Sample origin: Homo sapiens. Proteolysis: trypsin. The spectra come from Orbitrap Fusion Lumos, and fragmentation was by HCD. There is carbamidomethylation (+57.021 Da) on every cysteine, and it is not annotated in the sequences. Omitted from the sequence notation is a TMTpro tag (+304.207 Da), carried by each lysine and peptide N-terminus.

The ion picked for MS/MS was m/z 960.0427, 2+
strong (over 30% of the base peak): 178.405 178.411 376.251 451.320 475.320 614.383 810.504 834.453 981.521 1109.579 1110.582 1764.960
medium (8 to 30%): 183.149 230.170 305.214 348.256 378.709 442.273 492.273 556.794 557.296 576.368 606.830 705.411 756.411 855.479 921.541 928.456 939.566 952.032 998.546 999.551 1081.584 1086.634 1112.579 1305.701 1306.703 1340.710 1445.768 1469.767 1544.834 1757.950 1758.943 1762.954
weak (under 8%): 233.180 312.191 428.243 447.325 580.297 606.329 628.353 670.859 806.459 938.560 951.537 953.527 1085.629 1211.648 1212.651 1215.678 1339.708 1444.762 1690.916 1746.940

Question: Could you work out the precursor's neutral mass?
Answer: 1918.071 Da, the result of (m/z minus 1.00728) times 2.

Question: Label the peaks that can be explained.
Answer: y4 at 810.504; b7 13C at 1110.582; b7 at 1109.579; y2 at 614.383; y1 at 451.320; b1 at 376.251; b5 at 834.453; b2 at 475.320; b6 at 981.521; b4 at 705.411; intact tag at 305.214; b3 at 576.368; a7 at 1081.584; y5-NH3 at 921.541; precursor-NH3++ 13C at 952.032; b9 at 1305.701; a1 at 348.256; a6 at 953.527; precursor-NH3++ at 951.537; a2 at 447.325; y6 at 1085.629; y5 at 938.560; a5 at 806.459; y9 at 1444.762

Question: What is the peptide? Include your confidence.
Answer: AVTEEFQPVYK (99%)

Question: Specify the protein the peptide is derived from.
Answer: Integrin beta-1 (ITGB1, P05556), residues 336 to 346.